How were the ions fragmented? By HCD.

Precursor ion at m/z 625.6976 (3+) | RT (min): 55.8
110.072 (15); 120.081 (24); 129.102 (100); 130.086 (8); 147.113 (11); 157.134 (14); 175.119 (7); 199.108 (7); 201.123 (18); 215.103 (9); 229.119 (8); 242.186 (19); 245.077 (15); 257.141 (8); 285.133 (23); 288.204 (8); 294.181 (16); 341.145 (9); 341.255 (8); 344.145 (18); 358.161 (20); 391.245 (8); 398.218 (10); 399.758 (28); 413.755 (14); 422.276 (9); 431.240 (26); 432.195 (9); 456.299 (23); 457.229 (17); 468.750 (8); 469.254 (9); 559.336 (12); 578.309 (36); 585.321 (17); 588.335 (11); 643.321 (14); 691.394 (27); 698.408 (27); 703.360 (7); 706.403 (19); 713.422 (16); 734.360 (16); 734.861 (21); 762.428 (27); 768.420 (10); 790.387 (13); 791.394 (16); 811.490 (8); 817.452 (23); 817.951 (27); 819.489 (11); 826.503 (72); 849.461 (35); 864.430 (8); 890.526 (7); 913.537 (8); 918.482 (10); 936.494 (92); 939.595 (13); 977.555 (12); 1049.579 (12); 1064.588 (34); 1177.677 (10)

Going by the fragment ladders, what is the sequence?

Converting the precursor at m/z 625.6976 (3+) to neutral mass gives 1874.071 Da.

y series, C-terminal residue first, counted from water plus a proton (19.018):
y1 147.113: +128.095 = K
y2 294.181: +147.068 = F
y3 431.240: +137.059 = H
y4 578.309: +147.069 = F
y5 691.394: +113.085 = L/I
y6 762.428: +71.034 = A
y7 849.461: +87.033 = S
y8 936.494: +87.033 = S
y9 1049.579: +113.085 = L/I
Beyond the last y ion, up to the whole peptide (MH+): 825.50 = an unresolved gap

The b ions, taken from the N-terminus, build up from a proton (1.007):
b2 242.186: +241.179 = possibly K + L/I (order not shown)
b(n) 713.422: +471.236 = an unresolved gap
b(n) 826.503: +113.081 = L/I
b(n) 939.595: +113.092 = L/I

Together the steps give [241.179][471.236]LLSSALFHFK, with each open stretch written as its mass. Read L as L or I.

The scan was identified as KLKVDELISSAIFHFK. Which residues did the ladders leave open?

KL accounts for the 241.179 gap (calc. 241.179).
KVDE accounts for the 471.236 gap (calc. 471.233).
Its calculated mass is 1874.067 Da, and the precursor gives 1874.071.

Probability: 0.99
Identified fragments: y1 (147.113) | y2 (294.181) | y3 (431.240) | y4 (578.309) | y5 (691.394) | y6 (762.428) | y7 (849.461) | y8 (936.494) | y8^2 (468.750) | y9 (1049.579) | y14^2 (817.452) | b2 (242.186) | b6 (713.422) | b7 (826.503) | b7^2 (413.755) | b8 (939.595) | y1-18 (129.102) | y1-17 (130.086) | y8-18 (918.482) | internal IS (201.123) | internal VD (215.103) | internal DE (245.077) | internal FH-28 (257.141) | internal FH (285.133) | internal LKV (341.255) | internal VDE (344.145) | internal DEL (358.161) | internal IFH (398.218) | internal VDEL (457.229) | internal AIFH (469.254) | imm H (110.072) | imm F (120.081) | y14^2 13C (817.951)